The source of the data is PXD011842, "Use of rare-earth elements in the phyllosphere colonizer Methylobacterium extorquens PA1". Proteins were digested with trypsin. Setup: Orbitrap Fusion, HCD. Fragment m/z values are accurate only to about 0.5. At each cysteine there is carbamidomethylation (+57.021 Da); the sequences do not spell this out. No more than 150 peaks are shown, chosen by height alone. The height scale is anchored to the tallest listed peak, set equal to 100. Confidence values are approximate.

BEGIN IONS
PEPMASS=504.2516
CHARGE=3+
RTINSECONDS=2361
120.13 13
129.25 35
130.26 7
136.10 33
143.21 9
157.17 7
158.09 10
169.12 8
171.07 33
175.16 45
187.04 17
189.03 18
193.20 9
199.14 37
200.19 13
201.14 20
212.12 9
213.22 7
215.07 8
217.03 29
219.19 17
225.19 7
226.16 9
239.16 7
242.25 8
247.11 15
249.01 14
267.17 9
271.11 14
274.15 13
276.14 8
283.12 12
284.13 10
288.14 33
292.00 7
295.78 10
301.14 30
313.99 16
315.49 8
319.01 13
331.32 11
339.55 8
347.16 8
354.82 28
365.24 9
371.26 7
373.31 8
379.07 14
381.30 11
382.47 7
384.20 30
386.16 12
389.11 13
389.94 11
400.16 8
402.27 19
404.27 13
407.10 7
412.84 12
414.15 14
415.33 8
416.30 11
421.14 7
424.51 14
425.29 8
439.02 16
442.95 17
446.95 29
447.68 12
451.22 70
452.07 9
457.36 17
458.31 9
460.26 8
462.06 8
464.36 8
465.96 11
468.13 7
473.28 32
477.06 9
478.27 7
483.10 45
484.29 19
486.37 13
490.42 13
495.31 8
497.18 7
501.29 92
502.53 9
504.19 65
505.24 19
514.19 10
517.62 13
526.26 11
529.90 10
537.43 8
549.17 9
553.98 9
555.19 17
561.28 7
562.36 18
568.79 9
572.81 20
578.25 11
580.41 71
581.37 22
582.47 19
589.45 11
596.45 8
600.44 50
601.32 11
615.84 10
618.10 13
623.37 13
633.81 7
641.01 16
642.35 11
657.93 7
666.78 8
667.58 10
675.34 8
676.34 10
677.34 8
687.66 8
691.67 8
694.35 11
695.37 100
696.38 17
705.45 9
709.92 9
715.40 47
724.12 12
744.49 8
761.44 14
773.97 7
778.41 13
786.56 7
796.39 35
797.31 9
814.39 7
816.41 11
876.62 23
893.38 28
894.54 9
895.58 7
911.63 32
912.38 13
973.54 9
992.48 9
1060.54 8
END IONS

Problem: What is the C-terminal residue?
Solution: The residue is arginine (R).

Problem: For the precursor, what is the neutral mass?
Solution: The neutral mass is 1509.733 Da, from (m/z − 1.00728) × 3.

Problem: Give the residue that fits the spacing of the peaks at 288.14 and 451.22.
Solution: Gap of 163.08 observed, consistent with residue mass 163.06 for tyrosine (Y).

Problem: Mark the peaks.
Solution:
| m/z | ion |
|---|---|
| 175.16 | y1 |
| 288.14 | y2 |
| 451.22 | y3 |
| 580.41 | y4 |
| 695.37 | y5 |
| 796.39 | y6 |
| 301.14 | b3 |
| 402.27 | b4 |
| 501.29 | b5 |
| 600.44 | b6 |
| 715.40 | b7 |
| 816.41 | b8 |
| 1060.54 | b10 |
| 157.17 | y1-H2O |
| 562.36 | y4-H2O |
| 169.12 | b2-NH3 |
| 384.20 | b4-H2O |
| 158.09 | y1-NH3 or a2 |
| 136.10 | imm(Y) |
| 452.07 | y3 isotope |
| 581.37 | y4 isotope |
| 601.32 | b6 isotope |
| 696.38 | y5 isotope |
| 797.31 | y6 isotope |

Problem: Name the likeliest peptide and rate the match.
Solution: KGDTVVDTDEYIR
P(correct): 0.99

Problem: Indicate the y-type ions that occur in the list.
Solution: y1, y2, y3, y4, y5 and y6.

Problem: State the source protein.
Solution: Beta-ketothiolase (KEC54_19050, A0AAX3WAP5), residues 210 to 222 (other genes whose proteins hold it: 1).

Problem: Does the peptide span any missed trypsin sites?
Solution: 1, namely after K1.